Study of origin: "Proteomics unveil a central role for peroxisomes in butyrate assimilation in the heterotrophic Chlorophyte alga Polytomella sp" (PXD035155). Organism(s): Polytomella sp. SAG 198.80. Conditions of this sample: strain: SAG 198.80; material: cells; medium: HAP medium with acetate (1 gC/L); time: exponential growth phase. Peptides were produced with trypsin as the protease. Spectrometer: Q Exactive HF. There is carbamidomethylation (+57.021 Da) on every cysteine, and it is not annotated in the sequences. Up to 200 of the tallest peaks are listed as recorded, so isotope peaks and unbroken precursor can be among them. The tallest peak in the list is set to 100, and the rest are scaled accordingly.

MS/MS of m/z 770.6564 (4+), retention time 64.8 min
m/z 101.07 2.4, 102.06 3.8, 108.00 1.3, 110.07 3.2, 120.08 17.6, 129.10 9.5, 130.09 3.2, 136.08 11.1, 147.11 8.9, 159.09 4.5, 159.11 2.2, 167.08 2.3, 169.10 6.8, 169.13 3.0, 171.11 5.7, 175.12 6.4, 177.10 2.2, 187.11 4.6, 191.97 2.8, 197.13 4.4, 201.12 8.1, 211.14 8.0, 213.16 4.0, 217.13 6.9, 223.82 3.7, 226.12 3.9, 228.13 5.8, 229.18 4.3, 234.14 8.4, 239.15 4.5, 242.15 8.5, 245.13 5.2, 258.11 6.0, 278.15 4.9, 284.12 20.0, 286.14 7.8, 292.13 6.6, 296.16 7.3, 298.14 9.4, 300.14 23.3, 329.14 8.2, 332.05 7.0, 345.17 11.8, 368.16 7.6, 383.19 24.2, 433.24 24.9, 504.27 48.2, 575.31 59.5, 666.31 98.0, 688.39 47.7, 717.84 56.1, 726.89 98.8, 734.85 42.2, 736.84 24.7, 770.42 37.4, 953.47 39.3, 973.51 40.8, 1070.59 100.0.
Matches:
* VSELQEALTELIVSDPPTSPADVLAAAQSK [probable]
PTMs: none; Chemical formula: C134H223N33O49; Precursor mass error: -0.2 ppm; Explained intensity: 52%; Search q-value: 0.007
Peaks accounted for: y1 +K 147.11, y2 +S 234.14, y4 +AQ 433.24, y5 +A 504.27, y6 +A 575.31, y7 +L 688.39, y11 1070.59, y15(2+) 726.89, b2 +VS 187.11, y1-H2O 129.10, y1-NH3 130.09, y3-NH3 345.17, b2-H2O 169.10, b3-H2O 298.14, a2 159.11, int IV 213.16, int LQ 242.15, int QE 258.11, int PPT-H2O 278.15, int PAD 284.12, int PTS 286.14, int PPT 296.16, int QEA 329.14, int PPTS 383.19, immonium Q 101.07, immonium E 102.06